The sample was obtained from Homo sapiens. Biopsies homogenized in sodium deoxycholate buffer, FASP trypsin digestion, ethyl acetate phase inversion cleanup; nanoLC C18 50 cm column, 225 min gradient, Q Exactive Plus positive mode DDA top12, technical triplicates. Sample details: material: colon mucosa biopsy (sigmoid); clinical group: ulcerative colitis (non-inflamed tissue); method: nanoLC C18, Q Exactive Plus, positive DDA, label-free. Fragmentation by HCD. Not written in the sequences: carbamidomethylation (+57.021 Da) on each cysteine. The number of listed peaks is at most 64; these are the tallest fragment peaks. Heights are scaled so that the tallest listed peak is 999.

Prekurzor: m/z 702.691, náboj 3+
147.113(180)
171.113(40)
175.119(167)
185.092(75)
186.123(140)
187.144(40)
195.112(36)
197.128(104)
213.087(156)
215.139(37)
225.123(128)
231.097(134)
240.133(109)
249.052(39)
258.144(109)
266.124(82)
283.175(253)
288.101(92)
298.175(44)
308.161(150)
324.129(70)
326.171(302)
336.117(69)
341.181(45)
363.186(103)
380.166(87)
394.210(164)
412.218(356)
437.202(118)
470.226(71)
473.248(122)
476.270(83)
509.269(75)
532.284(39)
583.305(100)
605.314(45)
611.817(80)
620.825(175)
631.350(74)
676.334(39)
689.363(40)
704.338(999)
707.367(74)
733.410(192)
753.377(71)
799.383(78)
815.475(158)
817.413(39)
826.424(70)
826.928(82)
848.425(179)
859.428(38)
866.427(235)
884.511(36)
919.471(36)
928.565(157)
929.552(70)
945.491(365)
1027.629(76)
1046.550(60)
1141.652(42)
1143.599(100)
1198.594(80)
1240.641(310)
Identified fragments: 147.113 y1, 363.186 y3, 476.270 y4, 605.314 y5, 733.410 y6, 848.425 y7, 945.491 y8, 473.248 y8²⁺, 1046.550 y9, 1143.599 y10, 1240.641 y11, 620.825 y11²⁺, 826.424 y15²⁺, 225.123 b2, 326.171 b3, 866.427 b8, 258.144 y2-H2O, 611.817 y11-H2O²⁺, 676.334 y12-H2O²⁺, 308.161 b3-H2O, 437.202 b4-H2O, 197.128 a2, 298.175 a3, 185.092 internal PD-CO, 186.123 internal GK, 187.144 internal LT-CO, 195.112 internal PP, 213.087 internal PD, 215.139 internal LT, 231.097 internal TE, 283.175 internal PGK, 341.181 internal PDK, 412.218 internal EPGK, 470.226 internal PDKE, 509.269 internal PGKEP, 583.305 internal PDKEI, 826.928 y15²⁺ 13C
Peptide candidates:
* [-17.0265]-QLTEPGKEPPTPDKEISEK [secure]
Modified residues: cyclisation to pyroglutamate on the N-terminus
Elemental formula: C92H148N22O34
Calculated monoisotopic mass: 2105.0528 Da
Explained intensity: 62%
Stretches of unproven order: Q1-L2, P5-E8, S17-E18